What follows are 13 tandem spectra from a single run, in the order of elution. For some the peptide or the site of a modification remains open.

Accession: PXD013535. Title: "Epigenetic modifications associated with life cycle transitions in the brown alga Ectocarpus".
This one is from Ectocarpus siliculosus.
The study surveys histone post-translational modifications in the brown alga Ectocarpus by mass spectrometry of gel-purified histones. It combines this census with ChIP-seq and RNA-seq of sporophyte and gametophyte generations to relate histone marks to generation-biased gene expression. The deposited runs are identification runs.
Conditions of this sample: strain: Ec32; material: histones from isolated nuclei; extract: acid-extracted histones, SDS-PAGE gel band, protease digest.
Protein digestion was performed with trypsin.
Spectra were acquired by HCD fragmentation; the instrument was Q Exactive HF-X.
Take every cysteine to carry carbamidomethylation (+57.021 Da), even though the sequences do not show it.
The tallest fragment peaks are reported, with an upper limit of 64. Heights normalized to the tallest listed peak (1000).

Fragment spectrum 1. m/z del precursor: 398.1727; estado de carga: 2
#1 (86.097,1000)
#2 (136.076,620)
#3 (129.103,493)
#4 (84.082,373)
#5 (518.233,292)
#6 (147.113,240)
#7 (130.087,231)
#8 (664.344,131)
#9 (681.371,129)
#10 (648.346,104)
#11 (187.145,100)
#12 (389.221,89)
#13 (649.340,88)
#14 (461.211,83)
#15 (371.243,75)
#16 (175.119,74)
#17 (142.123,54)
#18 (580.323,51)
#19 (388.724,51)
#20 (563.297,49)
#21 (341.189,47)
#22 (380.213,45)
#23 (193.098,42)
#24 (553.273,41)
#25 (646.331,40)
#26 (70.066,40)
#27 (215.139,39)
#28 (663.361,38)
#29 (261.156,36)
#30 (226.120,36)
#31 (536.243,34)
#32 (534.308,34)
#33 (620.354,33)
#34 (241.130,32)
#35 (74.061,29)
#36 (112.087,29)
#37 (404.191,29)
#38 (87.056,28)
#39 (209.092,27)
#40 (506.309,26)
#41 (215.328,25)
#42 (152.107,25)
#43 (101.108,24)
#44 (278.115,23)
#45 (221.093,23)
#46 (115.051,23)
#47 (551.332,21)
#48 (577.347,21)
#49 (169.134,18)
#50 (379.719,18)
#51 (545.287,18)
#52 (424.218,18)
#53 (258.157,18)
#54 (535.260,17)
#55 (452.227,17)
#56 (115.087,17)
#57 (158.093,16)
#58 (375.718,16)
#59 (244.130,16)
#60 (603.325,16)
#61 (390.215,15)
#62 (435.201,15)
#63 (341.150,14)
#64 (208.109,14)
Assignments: [(87.056, "a2+"), (112.087, "imm(R-NH3)"), (115.051, "b2+"), (136.076, "imm(Y)"), (158.093, "y1-NH3+"), (175.119, "y1+"), (278.115, "b3+"), (341.150, "y7++"), (404.191, "y4+"), (461.211, "y5+"), (518.233, "y6+")]
Best match: GGYGGGGDR
Reliability: 75%

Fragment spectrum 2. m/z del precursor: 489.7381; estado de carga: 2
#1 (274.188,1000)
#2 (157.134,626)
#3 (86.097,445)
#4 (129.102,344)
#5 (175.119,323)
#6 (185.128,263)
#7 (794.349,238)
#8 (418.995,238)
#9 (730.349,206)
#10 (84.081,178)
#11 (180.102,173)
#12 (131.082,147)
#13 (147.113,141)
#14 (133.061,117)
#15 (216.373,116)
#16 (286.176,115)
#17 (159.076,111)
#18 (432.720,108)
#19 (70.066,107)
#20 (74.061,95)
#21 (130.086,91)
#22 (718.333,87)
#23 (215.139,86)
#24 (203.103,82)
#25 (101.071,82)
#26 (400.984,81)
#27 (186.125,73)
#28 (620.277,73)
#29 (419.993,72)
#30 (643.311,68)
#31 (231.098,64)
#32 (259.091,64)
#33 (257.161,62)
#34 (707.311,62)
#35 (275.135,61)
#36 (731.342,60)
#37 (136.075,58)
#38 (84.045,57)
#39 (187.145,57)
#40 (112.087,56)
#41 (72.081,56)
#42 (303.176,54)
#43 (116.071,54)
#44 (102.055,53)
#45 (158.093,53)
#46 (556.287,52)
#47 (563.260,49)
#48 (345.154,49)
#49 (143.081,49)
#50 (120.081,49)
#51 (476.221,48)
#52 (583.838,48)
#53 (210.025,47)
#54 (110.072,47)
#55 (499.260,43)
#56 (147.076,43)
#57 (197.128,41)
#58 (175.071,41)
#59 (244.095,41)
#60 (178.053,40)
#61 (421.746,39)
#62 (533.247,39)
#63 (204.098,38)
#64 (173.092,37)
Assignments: [(70.066, "imm(P)"), (86.097, "imm(L/I)"), (112.087, "imm(R-NH3)"), (157.134, "a2+"), (158.093, "y1-NH3+"), (175.119, "y1+"), (185.128, "b2+"), (345.154, "y7-H2O++"), (476.221, "y4+"), (499.260, "y5-CH4SO+"), (556.287, "y6-CH4SO+"), (563.260, "y5+"), (620.277, "y6+"), (643.311, "y7-CH4SO+"), (707.311, "y7+"), (730.349, "y8-CH4SO+"), (794.349, "y8+")]
Best match: ALSSGSGPM[+15.9949]R
Reliability: 90%

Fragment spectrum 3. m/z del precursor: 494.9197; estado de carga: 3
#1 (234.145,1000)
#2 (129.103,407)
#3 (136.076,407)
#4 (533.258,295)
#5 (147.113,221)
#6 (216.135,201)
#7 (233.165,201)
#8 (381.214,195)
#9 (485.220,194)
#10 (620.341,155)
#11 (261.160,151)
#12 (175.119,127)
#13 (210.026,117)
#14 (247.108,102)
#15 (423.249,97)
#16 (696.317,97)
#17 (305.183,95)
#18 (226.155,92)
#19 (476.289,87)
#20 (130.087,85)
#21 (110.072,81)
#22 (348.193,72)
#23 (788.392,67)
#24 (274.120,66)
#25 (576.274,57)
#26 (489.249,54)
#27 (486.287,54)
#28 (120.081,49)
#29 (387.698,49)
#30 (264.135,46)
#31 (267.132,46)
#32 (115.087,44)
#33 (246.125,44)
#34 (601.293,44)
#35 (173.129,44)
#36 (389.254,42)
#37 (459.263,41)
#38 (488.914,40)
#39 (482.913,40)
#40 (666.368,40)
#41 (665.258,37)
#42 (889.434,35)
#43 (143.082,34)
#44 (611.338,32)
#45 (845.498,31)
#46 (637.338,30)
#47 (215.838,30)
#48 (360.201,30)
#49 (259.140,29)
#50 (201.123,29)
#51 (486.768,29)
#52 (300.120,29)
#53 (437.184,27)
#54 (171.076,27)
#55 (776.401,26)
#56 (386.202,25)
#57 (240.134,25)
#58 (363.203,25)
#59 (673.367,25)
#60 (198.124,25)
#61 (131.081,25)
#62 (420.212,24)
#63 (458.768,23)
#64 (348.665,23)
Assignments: no ion series assigned
Best match: unidentified

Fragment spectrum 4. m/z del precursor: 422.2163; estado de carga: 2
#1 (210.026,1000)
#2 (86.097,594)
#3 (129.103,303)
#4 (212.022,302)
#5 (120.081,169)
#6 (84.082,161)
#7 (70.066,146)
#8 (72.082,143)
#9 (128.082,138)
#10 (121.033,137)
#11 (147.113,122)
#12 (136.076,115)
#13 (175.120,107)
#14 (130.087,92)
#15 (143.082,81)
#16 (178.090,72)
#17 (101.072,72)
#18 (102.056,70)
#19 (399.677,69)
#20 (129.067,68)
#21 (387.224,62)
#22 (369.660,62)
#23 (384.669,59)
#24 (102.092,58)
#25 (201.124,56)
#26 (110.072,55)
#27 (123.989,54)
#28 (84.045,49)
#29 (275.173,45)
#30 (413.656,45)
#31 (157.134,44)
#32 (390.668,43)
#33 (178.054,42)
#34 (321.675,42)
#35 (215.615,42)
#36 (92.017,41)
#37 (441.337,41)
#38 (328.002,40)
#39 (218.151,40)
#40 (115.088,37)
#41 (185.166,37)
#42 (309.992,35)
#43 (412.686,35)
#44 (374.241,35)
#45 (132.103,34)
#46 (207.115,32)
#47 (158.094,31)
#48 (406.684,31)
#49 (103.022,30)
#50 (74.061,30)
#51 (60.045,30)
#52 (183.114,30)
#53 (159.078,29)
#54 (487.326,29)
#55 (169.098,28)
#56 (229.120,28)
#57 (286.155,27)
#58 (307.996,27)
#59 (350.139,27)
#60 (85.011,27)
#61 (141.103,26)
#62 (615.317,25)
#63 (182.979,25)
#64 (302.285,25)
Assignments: no ion series assigned
Best match: none found

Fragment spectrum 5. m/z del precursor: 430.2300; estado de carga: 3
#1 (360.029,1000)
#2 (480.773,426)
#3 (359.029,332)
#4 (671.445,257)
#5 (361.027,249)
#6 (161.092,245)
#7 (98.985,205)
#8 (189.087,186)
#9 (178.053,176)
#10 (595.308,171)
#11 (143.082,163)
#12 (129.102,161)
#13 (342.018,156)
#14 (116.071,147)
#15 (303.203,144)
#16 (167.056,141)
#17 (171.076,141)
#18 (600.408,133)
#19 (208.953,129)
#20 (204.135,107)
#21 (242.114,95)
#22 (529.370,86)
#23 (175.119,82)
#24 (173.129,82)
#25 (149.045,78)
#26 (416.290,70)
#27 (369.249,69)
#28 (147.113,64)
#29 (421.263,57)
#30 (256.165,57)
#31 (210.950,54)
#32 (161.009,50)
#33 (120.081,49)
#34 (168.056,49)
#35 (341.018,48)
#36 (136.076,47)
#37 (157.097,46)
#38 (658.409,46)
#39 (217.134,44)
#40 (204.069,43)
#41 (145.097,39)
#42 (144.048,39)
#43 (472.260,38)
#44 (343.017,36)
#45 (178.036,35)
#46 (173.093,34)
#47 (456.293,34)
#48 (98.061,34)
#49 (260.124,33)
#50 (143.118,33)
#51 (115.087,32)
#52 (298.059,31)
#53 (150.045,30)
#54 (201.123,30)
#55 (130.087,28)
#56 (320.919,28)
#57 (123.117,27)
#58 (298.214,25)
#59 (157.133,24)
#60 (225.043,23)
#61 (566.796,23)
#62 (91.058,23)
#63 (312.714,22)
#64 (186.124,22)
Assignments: [(120.081, "imm(F)"), (129.102, "a2+"), (157.097, "b2+"), (175.119, "y1+"), (186.124, "a3+"), (472.260, "y8-NH3++"), (480.773, "y8++"), (566.796, "y10++"), (595.308, "y11++")]
Best match: VGGDPFGTNIRR
Reliability: 65%
Probably mixed in: STAALIVGK, charge 2, m/z 430.27; its peaks: y1+ 147.113, b2+ 189.087, y2+ 204.135, b3+ 260.124, y3+ 303.203, y4+ 416.290, y5+ 529.370, y6+ 600.408, y7+ 671.445

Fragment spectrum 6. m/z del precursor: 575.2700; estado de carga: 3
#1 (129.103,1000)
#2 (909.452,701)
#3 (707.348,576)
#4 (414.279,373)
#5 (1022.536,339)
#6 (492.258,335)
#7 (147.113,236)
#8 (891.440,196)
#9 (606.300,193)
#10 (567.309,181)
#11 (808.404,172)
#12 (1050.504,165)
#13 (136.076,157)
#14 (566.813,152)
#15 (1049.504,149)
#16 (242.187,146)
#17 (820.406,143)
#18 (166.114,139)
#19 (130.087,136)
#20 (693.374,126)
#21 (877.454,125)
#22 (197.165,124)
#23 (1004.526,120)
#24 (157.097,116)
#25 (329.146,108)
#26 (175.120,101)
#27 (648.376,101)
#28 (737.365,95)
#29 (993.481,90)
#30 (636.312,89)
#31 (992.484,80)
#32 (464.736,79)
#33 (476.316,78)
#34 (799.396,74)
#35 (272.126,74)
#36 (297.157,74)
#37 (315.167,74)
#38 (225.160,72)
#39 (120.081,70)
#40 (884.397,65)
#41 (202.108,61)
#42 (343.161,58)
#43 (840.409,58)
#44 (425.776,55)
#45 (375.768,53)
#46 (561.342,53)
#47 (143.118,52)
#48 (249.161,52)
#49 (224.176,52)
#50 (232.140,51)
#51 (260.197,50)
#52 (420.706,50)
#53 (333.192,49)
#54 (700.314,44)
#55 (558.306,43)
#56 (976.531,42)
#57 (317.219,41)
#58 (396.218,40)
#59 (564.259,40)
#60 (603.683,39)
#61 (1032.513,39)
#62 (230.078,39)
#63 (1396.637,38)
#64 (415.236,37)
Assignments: [(120.081, "imm(F)"), (136.076, "imm(Y)"), (175.120, "y1+"), (249.161, "a2+"), (420.706, "b6++"), (492.258, "y4-CH4SO+"), (636.312, "y6-CH4SO+"), (693.374, "b5+"), (700.314, "y6+"), (840.409, "b6+"), (884.397, "y8+")]
Best match: YIRPYM[+15.9949]PSGSSFM[+15.9949]R
Reliability: 55%
Probably mixed in: KLTCSFPGIK, charge 2, m/z 575.82; its peaks: y1+ 147.113, b2+ 242.187, y2+ 260.197, y3+ 317.219, y5+ 561.342, y6+ 648.376, b6+ 737.365, y7+ 808.404, b8+ 891.440, y8+ 909.452, b9+ 1004.526, y9+ 1022.536

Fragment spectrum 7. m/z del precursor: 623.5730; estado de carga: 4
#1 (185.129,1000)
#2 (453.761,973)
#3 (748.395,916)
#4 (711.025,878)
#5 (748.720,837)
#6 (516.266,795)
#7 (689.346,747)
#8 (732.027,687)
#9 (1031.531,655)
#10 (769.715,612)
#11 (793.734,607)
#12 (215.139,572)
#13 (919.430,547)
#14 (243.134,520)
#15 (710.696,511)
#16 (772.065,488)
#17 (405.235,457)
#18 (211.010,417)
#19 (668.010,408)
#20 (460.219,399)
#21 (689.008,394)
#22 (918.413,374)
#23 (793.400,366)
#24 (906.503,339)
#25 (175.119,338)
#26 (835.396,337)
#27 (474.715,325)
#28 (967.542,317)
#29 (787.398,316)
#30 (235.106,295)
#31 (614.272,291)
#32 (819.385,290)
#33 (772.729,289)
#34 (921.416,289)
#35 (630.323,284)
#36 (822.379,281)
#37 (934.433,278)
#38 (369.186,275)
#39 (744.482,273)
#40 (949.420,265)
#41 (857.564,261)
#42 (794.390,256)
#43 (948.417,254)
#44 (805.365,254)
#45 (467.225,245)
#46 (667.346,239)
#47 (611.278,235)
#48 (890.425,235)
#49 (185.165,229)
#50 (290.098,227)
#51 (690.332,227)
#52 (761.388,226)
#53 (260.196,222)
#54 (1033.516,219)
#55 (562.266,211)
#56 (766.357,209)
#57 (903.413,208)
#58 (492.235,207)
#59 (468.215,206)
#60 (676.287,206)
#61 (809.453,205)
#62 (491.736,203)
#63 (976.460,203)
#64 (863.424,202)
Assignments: [(185.129, "b2+"), (260.196, "y2+"), (290.098, "internal-DSS"), (516.266, "y9++"), (667.346, "y12++"), (689.008, "y18+++"), (689.346, "y18+++ isotope"), (732.027, "y19+++"), (769.715, "y20+++"), (793.400, "y21+++"), (793.734, "y21+++ isotope"), (976.460, "y17++"), (1031.531, "y9+")]
Best match: LAIELAERM[+15.9949]DSSKPAHM[+15.9949]TAFLK
Reliability: 90%

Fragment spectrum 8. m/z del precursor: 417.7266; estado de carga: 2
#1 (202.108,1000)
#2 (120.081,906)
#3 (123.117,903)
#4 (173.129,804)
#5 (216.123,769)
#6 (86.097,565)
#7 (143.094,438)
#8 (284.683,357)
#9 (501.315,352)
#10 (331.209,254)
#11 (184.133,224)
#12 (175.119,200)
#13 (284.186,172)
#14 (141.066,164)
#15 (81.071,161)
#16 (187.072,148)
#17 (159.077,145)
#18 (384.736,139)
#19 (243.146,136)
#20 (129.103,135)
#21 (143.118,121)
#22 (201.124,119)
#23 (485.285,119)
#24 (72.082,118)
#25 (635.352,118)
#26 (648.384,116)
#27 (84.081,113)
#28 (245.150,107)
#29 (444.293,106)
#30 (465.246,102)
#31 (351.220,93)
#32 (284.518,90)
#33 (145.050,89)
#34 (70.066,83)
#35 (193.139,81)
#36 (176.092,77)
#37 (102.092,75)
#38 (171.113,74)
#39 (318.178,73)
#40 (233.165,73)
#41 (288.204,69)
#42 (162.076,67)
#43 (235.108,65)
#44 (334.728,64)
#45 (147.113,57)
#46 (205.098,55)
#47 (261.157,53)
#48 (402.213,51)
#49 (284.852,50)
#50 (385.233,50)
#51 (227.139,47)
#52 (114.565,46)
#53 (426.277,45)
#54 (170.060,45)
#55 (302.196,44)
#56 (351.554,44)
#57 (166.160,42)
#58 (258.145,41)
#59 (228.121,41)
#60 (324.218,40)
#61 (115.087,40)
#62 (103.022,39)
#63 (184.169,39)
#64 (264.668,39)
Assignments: [(72.082, "imm(V)"), (86.097, "imm(L/I)"), (120.081, "imm(F)"), (159.077, "a2+"), (175.119, "y1+"), (187.072, "b2+"), (331.209, "y3+"), (444.293, "y4+"), (501.315, "y5+"), (648.384, "y6+")]
Best match: ADFGIGVR
Reliability: 85%

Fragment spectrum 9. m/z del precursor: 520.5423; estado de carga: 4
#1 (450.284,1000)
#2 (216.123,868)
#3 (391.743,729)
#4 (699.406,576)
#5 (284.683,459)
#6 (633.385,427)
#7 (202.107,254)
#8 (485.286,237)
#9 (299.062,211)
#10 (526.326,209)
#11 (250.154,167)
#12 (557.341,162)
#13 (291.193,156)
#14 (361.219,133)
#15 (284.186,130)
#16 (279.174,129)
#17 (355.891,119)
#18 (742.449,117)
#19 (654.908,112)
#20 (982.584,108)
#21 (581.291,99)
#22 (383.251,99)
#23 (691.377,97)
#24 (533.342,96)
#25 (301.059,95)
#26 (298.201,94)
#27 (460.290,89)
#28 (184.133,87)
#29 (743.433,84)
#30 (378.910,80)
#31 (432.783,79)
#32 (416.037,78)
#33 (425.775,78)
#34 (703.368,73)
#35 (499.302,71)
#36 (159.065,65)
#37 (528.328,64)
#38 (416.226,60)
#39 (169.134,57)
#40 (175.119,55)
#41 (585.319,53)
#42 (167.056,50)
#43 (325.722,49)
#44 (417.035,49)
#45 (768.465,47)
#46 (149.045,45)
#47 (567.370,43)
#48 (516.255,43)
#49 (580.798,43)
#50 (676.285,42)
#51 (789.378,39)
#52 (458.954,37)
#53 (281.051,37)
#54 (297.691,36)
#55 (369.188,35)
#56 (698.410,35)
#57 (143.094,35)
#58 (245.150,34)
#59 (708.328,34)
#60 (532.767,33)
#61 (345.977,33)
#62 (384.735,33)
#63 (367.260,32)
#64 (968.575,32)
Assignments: [(175.119, "y1+"), (279.174, "y5++"), (361.219, "y3+"), (460.290, "y4+"), (557.341, "y5+"), (703.368, "b13-H2O++")]
Best match: K[+14.0157]LEDVIPSTHTTSVPVVSR
Reliability: 35%

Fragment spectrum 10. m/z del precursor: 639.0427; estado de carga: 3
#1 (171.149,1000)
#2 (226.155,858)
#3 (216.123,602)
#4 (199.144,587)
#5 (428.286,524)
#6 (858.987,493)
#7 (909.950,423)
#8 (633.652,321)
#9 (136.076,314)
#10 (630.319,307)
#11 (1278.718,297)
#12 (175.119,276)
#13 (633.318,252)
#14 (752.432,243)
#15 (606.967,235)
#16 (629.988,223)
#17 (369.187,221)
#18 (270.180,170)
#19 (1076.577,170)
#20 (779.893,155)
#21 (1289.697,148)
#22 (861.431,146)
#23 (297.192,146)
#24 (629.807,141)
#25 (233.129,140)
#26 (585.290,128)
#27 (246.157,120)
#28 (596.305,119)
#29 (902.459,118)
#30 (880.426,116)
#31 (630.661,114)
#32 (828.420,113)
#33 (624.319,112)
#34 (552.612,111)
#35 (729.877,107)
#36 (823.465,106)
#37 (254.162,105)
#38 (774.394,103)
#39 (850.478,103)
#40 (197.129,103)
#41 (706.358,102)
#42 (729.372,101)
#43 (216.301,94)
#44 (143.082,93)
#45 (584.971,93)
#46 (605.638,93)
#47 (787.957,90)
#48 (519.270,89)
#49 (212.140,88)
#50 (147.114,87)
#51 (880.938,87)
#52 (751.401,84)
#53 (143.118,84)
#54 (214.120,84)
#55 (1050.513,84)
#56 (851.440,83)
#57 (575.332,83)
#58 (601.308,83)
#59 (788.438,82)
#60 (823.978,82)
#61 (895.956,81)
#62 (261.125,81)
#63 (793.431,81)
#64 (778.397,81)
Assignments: [(171.149, "a2+"), (199.144, "b2+"), (214.120, "internal-AAA"), (270.180, "b3+"), (297.192, "internal-APK"), (428.286, "y4+"), (752.432, "y14++"), (787.957, "y15++"), (823.465, "y16++"), (850.478, "y17-NH3++"), (858.987, "y17++"), (1278.718, "y12+")]
Best match: VVAAAPKPQGNINNLPKAL
Reliability: 90%

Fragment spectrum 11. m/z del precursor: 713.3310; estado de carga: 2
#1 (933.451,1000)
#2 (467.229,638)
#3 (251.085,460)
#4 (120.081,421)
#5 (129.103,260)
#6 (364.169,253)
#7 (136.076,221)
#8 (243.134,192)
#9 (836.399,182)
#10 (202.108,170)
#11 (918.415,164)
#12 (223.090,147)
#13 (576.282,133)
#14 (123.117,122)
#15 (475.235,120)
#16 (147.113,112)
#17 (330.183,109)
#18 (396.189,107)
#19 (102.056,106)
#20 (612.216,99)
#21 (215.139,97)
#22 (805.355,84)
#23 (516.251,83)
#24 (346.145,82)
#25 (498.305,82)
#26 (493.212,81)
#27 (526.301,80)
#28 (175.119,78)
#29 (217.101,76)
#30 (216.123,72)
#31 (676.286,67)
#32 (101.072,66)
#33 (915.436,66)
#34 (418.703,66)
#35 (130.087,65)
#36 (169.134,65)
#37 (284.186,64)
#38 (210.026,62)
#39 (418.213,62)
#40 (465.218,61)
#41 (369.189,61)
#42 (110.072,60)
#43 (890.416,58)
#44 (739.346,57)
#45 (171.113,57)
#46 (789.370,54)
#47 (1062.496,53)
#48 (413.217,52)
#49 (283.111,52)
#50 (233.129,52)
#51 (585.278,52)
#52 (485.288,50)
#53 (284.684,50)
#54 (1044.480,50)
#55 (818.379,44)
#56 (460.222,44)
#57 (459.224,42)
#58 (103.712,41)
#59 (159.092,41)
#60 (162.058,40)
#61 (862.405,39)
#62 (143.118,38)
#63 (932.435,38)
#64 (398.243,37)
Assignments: no ion series assigned
Best match: none found

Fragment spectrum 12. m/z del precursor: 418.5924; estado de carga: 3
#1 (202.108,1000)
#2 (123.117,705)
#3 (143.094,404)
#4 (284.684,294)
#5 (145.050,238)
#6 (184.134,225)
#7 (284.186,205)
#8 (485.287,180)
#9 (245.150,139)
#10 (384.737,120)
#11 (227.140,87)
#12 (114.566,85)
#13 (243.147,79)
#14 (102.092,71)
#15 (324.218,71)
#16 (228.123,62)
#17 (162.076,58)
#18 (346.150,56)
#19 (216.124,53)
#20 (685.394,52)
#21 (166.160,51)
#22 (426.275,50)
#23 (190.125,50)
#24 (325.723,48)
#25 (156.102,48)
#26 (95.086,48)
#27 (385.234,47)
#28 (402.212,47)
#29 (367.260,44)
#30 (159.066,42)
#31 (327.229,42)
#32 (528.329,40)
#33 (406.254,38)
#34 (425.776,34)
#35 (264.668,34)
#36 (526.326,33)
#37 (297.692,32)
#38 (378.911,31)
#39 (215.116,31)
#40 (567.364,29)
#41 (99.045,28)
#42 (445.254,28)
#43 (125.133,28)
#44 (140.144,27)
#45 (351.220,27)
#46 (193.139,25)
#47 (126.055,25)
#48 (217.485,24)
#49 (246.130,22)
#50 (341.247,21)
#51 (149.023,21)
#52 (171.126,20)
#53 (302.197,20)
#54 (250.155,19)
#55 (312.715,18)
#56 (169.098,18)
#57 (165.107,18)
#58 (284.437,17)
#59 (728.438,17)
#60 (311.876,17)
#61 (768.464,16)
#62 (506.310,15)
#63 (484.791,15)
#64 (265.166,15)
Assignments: no ion series assigned
Best match: unidentified

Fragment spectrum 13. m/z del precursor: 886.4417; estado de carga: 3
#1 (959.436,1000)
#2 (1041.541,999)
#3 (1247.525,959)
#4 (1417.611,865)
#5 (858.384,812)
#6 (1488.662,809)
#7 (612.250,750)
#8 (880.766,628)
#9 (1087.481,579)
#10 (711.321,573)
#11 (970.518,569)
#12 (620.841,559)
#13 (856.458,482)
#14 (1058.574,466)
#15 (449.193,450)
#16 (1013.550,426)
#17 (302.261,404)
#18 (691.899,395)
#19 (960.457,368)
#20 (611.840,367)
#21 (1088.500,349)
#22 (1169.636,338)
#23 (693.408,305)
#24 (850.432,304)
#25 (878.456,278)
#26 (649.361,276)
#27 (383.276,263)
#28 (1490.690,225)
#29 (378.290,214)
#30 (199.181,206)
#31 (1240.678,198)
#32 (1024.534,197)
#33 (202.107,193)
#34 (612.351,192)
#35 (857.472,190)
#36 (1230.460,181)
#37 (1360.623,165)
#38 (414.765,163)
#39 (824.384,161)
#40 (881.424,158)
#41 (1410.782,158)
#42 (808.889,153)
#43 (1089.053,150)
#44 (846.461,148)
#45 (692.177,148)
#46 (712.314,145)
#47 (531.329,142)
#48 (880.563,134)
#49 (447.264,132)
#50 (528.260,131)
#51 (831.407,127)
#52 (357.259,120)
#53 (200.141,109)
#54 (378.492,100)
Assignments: no ion series assigned
Best match: none found